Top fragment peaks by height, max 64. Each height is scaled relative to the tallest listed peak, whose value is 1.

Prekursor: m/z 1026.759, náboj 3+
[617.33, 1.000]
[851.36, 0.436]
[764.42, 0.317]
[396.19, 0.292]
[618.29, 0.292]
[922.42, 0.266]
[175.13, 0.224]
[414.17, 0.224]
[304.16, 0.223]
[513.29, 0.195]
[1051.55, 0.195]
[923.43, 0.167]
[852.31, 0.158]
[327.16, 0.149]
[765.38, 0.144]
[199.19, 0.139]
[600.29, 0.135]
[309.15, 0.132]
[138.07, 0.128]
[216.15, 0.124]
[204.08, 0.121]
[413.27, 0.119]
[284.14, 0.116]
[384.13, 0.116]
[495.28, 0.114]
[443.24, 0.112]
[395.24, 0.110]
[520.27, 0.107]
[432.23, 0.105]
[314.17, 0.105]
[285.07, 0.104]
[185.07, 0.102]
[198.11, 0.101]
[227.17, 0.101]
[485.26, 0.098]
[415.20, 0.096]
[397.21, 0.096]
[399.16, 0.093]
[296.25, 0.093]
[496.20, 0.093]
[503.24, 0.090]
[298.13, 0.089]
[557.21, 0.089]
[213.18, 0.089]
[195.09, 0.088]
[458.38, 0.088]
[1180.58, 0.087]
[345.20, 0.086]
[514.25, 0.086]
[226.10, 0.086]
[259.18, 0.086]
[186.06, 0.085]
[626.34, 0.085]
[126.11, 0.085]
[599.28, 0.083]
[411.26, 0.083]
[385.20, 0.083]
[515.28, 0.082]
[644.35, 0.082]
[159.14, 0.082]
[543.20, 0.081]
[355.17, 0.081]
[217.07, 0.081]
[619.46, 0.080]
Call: ESQSVLIADGDGSEVS[Phospho]DEEEASFPSEER
Posterior probability: 0.60
Other possibilities: ESQSVLIADGDGS[Phospho]EVSDEEEASFPSEER (prob. 0.30)
The site of the modification is ambiguous.
Protein match: Cyclin-G-associated kinase (Gak, Q99KY4); Location: 812-839; Organism: Mus musculus; Precursor neutral mass: 3077.255 Da
Ions assigned, assuming the first:
y5 617.33
y7 851.36
y6 764.42
y5 isotope 618.29
y8 922.42
y1 175.13
b4-H2O 414.17
y2 304.16
y9 1051.55
y8 isotope 923.43
y7 isotope 852.31
b3-H2O 327.16
y6 isotope 765.38
y5-NH3 600.29
y5++ 309.15
y4 520.27
b4 432.23
y4-NH3 or a5 503.24
y10 1180.58
b3 345.20
b6-H2O 626.34
y5-H2O 599.28
b6 644.35

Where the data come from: The sample was obtained from Mus musculus. Instrument of acquisition: Orbitrap Fusion Lumos. Low-resolution MS/MS; allow 0.5 m/z on fragment masses.